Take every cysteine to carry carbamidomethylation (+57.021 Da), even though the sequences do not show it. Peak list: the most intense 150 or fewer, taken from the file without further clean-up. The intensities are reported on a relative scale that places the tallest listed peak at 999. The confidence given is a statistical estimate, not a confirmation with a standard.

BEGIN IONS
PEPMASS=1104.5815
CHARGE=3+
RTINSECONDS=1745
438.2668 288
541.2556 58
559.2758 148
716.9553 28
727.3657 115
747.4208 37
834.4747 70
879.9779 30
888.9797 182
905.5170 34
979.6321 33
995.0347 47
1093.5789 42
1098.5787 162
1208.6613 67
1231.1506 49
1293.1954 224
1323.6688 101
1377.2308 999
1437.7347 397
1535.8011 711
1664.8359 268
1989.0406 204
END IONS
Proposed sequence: KEEATPAPAVVETPVKEPETTTTAPVAEPPKP
Est. probability: 90%
Other candidates: none
PTMs: none
Chemical formula: C147H239N35O51
Theoretical neutral mass: 3310.7184 Da
Precursor error: +1.3 ppm
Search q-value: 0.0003
Protein: Plasma membrane-associated cation-binding protein 1 (PCAP1, Q96262)
Neutral mass: 3310.723 Da
Explained peaks: y(4) = 438.2668; b(5)-H2O = 541.2556; b(5) = 559.2758; b(7) = 727.3657; y(8) = 834.4747; b(17)-H2O 2+ = 879.9779; b(17) 2+ = 888.9797; y(9) = 905.5170; y(19) 2+ = 995.0347; b(11) = 1093.5789; p-H2O 3+ = 1098.5787; y(12) = 1208.6613; y(25) 2+ = 1293.1954; b(13) = 1323.6688; y(27) 2+ = 1377.2308; b(28) 2+ = 1437.7347; y(15) = 1535.8011; y(16) = 1664.8359; y(19) = 1989.0406

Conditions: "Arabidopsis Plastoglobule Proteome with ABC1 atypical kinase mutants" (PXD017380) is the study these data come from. The sample is from Arabidopsis thaliana. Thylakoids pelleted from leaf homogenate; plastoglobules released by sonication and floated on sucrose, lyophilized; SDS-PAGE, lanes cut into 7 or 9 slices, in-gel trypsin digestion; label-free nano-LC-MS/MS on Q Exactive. Sample conditions: strain: Col-0; time: 2.5 weeks growth; medium: soil, 16 hour photoperiod. Enzymatic digestion was performed using trypsin. For these measurements the instrument was Q Exactive.